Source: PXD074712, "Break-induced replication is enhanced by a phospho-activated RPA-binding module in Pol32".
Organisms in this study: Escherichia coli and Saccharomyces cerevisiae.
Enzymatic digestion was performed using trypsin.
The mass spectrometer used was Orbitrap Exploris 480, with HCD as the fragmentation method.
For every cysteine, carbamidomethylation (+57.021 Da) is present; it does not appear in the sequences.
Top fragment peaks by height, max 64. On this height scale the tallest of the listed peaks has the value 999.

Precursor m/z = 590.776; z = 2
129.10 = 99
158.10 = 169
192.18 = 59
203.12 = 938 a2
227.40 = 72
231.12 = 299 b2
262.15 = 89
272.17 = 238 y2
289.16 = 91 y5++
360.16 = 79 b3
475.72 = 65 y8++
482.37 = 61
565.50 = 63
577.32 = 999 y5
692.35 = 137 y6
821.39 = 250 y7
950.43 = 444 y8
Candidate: MVEEDPAHPR
Probability correct: 99%
Modified residues: none; Calculated monoisotopic mass: 1179.5343 Da; Measured neutral mass: 1179.537 Da; Order taken from the database: M1-V2, P6-H8, P9-R10